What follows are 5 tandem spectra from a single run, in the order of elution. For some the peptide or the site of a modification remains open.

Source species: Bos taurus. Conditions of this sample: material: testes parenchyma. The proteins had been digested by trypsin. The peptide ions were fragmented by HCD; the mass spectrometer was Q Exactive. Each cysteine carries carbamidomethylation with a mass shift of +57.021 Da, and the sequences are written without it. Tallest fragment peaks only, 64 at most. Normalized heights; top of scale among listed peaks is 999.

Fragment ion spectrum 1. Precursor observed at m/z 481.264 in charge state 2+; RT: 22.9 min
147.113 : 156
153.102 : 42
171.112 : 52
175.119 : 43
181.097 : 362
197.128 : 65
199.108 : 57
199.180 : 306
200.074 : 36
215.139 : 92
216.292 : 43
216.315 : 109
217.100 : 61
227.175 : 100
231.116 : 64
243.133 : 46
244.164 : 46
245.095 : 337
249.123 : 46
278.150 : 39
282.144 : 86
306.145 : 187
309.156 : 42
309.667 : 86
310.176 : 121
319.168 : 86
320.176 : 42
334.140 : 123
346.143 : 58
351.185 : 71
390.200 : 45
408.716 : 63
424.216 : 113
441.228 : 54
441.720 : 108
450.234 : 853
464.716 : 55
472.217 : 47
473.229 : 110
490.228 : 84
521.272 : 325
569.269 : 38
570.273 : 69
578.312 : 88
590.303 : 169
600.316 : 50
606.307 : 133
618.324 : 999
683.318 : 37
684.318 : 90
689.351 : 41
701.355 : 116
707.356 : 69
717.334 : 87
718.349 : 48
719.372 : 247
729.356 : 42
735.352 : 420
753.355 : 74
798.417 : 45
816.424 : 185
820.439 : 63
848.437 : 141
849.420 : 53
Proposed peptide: ILEGTETAK
Confidence: fair
Next best: none in contention
Fragment ions:
147.113	y1 +K
606.307	y6
735.352	y7 +E
848.437	y8 +L
227.175	b2 +IL
199.180	a2
Likely interfering peptide: M(ox)PTPPNYK/2 at m/z 482.23, with b2 245.095, y2 310.176, b3 346.143, y3 424.216, y4 521.272, y5 618.324, y6 719.372, y7 816.424

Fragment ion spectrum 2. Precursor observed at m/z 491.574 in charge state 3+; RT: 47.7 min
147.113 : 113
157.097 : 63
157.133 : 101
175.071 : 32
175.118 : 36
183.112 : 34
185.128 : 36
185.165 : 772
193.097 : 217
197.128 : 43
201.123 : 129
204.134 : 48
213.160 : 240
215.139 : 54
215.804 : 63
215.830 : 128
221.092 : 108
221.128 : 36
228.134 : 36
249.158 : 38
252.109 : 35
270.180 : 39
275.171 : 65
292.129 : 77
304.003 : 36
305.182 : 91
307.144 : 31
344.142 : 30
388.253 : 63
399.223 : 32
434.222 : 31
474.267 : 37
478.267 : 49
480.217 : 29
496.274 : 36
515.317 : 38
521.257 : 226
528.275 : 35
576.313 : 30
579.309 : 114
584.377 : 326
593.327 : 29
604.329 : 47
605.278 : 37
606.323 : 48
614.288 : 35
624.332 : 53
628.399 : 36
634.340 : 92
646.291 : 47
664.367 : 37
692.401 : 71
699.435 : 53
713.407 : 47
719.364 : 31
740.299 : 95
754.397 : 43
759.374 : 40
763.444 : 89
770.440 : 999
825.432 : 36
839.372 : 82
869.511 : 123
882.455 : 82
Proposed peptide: no peptide assigned
A peptide near this m/z would explain some peaks: LVGEPVLGAK/2 at m/z 491.80, with y1 147.113, b2 213.160, b3 270.180, y3 275.171, y4 388.253, b4 399.223, b5 496.274, y6 584.377, y8 770.440, y9 869.511

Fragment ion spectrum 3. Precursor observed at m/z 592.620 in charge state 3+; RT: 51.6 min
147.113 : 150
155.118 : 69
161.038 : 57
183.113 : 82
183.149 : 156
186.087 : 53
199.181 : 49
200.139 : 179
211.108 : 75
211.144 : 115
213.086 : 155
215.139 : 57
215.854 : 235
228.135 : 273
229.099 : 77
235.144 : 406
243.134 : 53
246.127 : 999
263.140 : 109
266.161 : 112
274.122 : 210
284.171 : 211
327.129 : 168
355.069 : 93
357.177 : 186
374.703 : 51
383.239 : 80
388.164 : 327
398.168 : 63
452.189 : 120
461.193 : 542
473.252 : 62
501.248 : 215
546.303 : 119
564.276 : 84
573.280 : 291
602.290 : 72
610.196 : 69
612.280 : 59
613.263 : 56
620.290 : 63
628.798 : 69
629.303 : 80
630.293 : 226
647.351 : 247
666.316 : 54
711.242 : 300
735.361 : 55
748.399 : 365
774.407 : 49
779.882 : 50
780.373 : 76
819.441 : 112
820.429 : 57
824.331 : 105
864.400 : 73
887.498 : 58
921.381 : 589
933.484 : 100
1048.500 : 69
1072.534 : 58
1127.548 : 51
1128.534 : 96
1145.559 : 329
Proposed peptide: CINLEPDNATTYVHK isolated at M+1
Confidence: good
Next best: none in contention
Bonds covered: 13 of 14
Fragment ions:
147.113	y1 +K
284.171	y2 +H
383.239	y3 +V
546.303	y4 +Y
647.351	y5 +T
748.399	y6 +T
374.703	y6++
819.441	y7 +A
933.484	y8 +N
1048.500	y9 +D
1145.559	y10 +P
573.280	y10++
274.122	b2 +CI
388.164	b3 +N
501.248	b4 +L
630.293	b5 +E
266.161	y2-H2O
1127.548	y10-H2O
1128.534	y10-NH3
564.276	y10-H2O++
628.798	y11-H2O++
612.280	b5-H2O
613.263	b5-NH3
246.127	a2
473.252	a4
186.087	internal-NA
200.139	internal-IN-CO
213.086	internal-PD
215.139	internal-LE-CO
228.135	internal-IN
235.144	internal-YV-CO
243.134	internal-LE
263.140	internal-YV
327.129	internal-PDN
357.177	internal-NLE
398.168	internal-PDNA
629.303	y11-H2O++ iso1

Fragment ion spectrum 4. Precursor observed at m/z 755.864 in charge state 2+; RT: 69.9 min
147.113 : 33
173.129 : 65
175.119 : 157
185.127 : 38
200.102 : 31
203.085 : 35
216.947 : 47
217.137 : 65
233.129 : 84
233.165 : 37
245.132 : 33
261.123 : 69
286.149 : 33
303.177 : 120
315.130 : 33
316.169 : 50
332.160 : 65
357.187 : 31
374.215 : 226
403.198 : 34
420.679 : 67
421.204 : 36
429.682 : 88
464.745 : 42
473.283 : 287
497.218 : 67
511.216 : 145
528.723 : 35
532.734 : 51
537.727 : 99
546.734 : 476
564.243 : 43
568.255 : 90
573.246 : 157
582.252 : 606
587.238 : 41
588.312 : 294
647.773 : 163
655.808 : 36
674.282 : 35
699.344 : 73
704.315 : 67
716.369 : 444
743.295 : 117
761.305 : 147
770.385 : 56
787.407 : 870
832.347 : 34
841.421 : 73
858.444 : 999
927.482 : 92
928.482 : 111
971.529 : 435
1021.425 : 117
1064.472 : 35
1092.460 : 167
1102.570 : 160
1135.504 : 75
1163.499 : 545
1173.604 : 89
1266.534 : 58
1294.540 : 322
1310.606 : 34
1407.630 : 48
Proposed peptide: unknown
A peptide near this m/z would explain some peaks: ADRDESSPYAAMLAAQDVAQR/3 at m/z 755.69, with y1 175.119, y2 303.177, y3 374.215, y4 473.283, b5 587.238, y5 588.312, y6 716.369, b7 761.305, y7 787.407, y8 858.444, y9 971.529, b9 1021.425, b10 1092.460, y10 1102.570, b11 1163.499, y11 1173.604, b12 1294.540

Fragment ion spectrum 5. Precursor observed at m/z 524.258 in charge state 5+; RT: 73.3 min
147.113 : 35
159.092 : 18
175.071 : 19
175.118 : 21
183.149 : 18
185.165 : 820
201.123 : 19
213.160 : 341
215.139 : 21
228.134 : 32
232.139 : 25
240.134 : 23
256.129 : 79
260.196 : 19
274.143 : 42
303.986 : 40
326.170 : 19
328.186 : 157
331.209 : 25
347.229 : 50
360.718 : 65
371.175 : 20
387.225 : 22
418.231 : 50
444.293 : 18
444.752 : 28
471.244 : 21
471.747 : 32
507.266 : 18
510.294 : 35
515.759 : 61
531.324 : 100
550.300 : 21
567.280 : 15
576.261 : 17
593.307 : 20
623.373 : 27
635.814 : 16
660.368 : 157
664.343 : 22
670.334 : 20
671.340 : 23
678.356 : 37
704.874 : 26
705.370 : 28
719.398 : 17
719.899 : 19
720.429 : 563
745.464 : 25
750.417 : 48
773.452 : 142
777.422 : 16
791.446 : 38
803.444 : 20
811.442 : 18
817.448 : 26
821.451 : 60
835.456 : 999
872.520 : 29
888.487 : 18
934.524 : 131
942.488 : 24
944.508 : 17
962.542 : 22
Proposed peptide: unidentified
A peptide near this m/z would explain some peaks: LVDPLYSIK/2 at m/z 524.31, with y1 147.113, b2 213.160, y2 260.196, b3 328.186, y3 347.229, y4 510.294, y5 623.373, y6 720.429, y7 835.456, y8 934.524